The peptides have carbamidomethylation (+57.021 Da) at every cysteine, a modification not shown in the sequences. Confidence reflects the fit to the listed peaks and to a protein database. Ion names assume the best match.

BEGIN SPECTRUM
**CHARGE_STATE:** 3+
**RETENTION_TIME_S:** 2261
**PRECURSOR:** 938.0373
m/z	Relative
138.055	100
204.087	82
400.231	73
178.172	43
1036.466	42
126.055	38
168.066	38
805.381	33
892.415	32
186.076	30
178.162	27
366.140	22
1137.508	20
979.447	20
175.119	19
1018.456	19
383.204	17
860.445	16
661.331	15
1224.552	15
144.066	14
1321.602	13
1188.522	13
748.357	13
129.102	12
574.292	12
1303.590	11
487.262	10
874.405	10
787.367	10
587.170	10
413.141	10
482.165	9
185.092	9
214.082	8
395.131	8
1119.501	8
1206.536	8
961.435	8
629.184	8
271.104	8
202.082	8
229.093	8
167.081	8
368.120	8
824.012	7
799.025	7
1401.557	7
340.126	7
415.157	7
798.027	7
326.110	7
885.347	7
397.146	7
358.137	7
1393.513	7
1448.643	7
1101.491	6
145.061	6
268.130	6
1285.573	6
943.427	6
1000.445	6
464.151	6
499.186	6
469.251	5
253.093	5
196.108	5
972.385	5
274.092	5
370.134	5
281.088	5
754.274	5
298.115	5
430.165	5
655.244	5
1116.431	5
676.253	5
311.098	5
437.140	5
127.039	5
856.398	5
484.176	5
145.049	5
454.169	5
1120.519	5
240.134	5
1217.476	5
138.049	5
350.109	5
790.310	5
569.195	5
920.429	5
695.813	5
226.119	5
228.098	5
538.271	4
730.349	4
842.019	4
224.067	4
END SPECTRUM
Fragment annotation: 175.119 y1 | 202.082 int. GSG | 226.119 int. PGA | 229.093 b4 | 326.110 b5-NH3 | 383.204 y4-NH3 | 400.231 y4 | 413.141 b6-NH3 | 430.165 b6 | 469.251 y5-H2O | 487.262 y5 | 499.186 b7-H2O | 574.292 y6 | 661.331 y7 | 695.813 y16-H3PO4^2 | 730.349 y8-H2O | 748.357 y8 | 787.367 y9-H2O | 805.381 y9 | 874.405 y10-H2O | 892.415 y10 | 961.435 y11-H2O | 979.447 y11 | 1018.456 y12-H2O | 1036.466 y12 | 1119.501 y13-H2O | 1137.508 y13 | 1206.536 y14-H2O | 1224.552 y14 | 1303.590 y15-H2O | 1321.602 y15 | 1393.513 b19-H3PO4
Top hit: GGGGNSSSSGSGSGSGSGS(+79.97)PSTGSSGSSSSPGAR
Match confidence: very weak
Could also be: GGGGNSSSS(+79.97)GSGSGSGSGSPSTGSSGSSSSPGAR, very weak; GGGGNSSS(+79.97)SGSGSGSGSGSPSTGSSGSSSSPGAR, very weak; GGGGNSSSSGS(+79.97)GSGSGSGSPSTGSSGSSSSPGAR, very weak
Positional isomers that this scan does not fully resolve.
Neutral mass: 2811.090 Da

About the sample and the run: Conditions of this sample: organism: Mus musculus; material: brain; treatment: untreated; extract: C18 desalting, MAX then HILIC glycopeptide enrichment. The protein sample was treated with trypsin for digestion. Mass spectrometer: Orbitrap Fusion Lumos. Fragmentation method: HCD.